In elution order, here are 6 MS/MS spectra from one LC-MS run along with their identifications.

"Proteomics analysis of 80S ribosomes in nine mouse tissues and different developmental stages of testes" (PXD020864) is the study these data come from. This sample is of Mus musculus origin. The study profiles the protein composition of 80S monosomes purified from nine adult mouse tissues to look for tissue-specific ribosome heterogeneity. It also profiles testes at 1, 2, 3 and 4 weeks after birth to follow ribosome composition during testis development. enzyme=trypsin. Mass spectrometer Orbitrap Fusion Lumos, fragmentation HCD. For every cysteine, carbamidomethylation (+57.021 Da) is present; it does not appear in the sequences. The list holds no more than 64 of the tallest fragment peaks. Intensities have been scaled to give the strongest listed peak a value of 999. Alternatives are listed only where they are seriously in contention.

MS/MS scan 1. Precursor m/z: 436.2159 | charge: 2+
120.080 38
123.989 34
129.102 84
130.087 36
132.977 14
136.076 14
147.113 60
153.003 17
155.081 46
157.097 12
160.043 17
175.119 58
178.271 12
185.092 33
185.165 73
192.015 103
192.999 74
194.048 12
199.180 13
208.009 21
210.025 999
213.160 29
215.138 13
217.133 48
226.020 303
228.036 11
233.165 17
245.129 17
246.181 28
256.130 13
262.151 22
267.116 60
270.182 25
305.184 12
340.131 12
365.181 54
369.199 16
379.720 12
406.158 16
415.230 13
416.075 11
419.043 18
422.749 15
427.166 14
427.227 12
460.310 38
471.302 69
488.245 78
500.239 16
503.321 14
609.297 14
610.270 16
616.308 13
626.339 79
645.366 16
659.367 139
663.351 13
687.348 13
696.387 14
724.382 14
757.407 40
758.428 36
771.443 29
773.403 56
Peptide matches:
1. [+42.0106]-AAAQPESR | highly likely
Assigned peaks:
ion	m/z
y4	488.245
y1	175.119
b2	185.092
y2	262.151
y2-NH3	245.129
y5	616.308
b3	256.130
y6	687.348
a2	157.097

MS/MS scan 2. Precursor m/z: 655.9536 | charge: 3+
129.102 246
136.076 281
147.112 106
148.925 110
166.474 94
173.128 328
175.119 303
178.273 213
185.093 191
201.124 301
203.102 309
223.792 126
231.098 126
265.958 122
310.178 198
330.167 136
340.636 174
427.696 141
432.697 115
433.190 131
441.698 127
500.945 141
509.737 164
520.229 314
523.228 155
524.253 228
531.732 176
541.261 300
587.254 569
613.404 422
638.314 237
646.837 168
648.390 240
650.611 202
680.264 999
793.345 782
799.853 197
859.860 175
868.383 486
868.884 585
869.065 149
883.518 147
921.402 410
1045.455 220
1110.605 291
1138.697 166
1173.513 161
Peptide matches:
1. TEHRPCTYQLCACNR | almost certain
Assigned peaks:
ion	m/z
y5	680.264
y6	793.345
y13++ M+1	868.884
b9++	587.254
y13++	868.383
y7	921.402
y4	520.229
a2	203.102
y1	175.119
imm Y	136.076
b4	524.253
b8	1045.455
y12++	799.853
y13-NH3++	859.860
y5++	340.636
b9	1173.513
b8++	523.228
b7-NH3++	433.190
b7++	441.698
b2	231.098
b7-H2O++	432.697

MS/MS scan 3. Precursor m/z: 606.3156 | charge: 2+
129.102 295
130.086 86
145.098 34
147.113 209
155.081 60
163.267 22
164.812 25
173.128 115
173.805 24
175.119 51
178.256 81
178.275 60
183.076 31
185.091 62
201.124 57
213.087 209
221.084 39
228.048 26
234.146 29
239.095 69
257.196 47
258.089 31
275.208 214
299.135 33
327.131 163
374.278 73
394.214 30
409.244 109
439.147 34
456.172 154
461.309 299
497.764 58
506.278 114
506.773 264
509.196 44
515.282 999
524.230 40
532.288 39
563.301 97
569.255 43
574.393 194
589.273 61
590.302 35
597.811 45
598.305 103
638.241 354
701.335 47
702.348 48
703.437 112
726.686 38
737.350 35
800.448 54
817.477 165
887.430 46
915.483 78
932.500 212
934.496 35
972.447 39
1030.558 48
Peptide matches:
1. [-17.0265]-QAPDNEISVKK | almost certain
Assigned peaks:
ion	m/z
y9++	515.282
b6	638.241
y4	461.309
y1-H2O	129.102
y9-NH3++	506.773
y2	275.208
y8	932.500
internal-PD	213.087
y1	147.113
y5	574.393
y7	817.477
internal-PDN	327.131
internal-PDNE	456.172
internal-IS-CO	173.128
y9-H2O++	506.278
y6	703.437
y7++	409.244
y1-NH3	130.086
y8-NH3	915.483
y3	374.278
internal-PD-CO	185.091
a2	155.081
internal-IS	201.124
y7-NH3	800.448
y2-H2O	257.196
precursor-NH3++	597.811
b5	509.196
internal-PDNEI	569.255
b2	183.076

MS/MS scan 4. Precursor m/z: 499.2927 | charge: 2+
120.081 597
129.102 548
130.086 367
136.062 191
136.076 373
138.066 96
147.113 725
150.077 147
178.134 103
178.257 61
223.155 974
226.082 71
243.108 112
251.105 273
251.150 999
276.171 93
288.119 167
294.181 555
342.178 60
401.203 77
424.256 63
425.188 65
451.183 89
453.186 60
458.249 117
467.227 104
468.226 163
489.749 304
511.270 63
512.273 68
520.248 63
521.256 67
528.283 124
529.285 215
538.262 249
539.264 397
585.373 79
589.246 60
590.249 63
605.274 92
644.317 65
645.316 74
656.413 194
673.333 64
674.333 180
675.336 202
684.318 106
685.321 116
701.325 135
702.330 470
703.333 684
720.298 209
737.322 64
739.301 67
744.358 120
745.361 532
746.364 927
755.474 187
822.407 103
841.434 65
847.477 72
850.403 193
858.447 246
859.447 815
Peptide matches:
1. NQVATLPVR | highly likely
Assigned peaks:
ion	m/z
y6	656.413
y7	755.474
b2	243.108
y5	585.373
b2-NH3	226.082
b3	342.178
Another precursor seems to contribute: HLTDAYFK, charge 2, m/z 497.75; its peaks: y1 147.113, b2 251.150, y2 294.181, b4 467.227, y4 528.283, b5 538.262, b6 701.325, y6 744.358

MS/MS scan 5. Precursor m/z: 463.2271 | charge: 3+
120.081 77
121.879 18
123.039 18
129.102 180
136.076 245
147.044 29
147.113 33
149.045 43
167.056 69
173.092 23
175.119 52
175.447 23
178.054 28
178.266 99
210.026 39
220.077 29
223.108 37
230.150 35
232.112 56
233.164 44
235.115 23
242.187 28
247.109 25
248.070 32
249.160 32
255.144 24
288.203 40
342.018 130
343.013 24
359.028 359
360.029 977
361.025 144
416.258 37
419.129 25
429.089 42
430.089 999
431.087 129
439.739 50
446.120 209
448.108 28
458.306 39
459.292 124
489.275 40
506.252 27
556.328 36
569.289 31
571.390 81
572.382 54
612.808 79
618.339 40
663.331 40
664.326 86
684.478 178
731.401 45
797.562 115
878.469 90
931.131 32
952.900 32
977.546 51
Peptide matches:
1. YSCVFGEKELR | highly likely
Assigned peaks:
ion	m/z
imm Y	136.076
y7	878.469
y10++	612.808
imm F	120.081
y1	175.119
y8	977.546
y7++	439.739
y6	731.401
y2	288.203
y8++	489.275
a2	223.108
y9++	569.289

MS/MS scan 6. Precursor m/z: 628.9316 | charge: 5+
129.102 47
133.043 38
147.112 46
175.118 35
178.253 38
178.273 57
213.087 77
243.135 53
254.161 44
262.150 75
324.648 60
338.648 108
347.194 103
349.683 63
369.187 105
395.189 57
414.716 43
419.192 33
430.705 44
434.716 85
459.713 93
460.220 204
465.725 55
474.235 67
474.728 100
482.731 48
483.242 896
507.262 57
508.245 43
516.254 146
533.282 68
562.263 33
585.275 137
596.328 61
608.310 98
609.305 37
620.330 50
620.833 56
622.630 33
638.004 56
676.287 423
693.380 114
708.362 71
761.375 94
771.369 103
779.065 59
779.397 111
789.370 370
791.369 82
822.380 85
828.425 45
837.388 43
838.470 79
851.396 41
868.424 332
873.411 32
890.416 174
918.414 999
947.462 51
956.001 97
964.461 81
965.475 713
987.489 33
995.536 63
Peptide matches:
1. ELRPQGLPRPKPEPDAEPDPDLPGGGLHR | highly likely
Assigned peaks:
ion	m/z
y7	693.380
b21+++ M+1	779.397
y7++	347.194
b17++	956.001
b19+++	708.362
b18-H2O++	995.536
y6	596.328
b21+++	779.065
b2	243.135
y1	175.118